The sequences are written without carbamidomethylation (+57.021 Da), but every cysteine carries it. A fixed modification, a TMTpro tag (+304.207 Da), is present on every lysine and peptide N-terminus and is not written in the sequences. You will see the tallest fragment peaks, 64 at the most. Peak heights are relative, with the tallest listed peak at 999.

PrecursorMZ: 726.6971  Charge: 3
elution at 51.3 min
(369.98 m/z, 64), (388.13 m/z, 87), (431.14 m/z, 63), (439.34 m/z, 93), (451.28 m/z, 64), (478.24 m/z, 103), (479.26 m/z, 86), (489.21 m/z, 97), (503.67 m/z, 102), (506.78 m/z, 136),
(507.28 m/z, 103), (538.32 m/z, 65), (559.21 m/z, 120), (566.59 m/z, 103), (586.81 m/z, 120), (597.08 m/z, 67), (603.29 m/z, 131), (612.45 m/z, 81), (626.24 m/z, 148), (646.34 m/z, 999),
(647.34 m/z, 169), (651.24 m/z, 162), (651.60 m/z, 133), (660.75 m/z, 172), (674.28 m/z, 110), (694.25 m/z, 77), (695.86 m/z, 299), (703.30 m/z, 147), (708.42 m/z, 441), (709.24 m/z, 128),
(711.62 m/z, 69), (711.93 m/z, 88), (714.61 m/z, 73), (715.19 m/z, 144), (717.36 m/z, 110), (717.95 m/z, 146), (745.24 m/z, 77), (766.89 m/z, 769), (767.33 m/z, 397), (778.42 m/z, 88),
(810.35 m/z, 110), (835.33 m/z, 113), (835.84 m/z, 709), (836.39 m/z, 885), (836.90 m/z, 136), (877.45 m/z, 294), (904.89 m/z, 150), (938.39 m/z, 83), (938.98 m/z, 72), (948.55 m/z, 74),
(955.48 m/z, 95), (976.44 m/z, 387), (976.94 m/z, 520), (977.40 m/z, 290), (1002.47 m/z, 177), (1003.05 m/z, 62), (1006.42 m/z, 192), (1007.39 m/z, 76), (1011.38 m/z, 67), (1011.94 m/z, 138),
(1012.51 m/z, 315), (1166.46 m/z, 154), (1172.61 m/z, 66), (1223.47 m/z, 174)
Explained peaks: 431.14 (y3) | 559.21 (y4) | 646.34 (y5) | 745.24 (y6) | 955.48 (y8) | 478.24 (y8 2+) | 1012.51 (y9) | 506.78 (y9 2+) | 1172.61 (y10) | 586.81 (y10 2+) | 651.24 (y11 2+) | 778.42 (b5) | 877.45 (b6) | 1006.42 (b7) | 1166.46 (b8) | 1223.47 (b9) | 612.45 (b9 2+) | 660.75 (b10 2+) | 717.36 (b11 2+) | 766.89 (b12 2+) | 810.35 (b13 2+) | 938.39 (b15 2+) | 1002.47 (b16 2+) | 703.30 (b4-H2O) | 603.29 (b9-H2O 2+) | 708.42 (b11-H2O 2+) | 647.34 (y5 isotope) | 1007.39 (b7 isotope)
Top hit: GTEEGVECGPLVSQQQR - confident, 99%
Formula: C83[13C]7H149N25[15N]2O33S
Calculated mass: 2177.0707 Da
Bonds covered: 12 of 16
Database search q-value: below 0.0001
Protein match: Betaine aldehyde dehydrogenase (KY5_4920, A0A291QEF3)
Residues: 332-348

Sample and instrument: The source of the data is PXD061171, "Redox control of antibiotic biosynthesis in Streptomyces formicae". Origin (species): Streptomyces formicae. Sample details: material: whole-cell biomass; medium: SFM agar; time: 5 days growth. Digestion was done with trypsin. Instrument = Orbitrap Eclipse; fragmentation = CID. Fragments were measured at unit resolution, so match them within 0.5 m/z.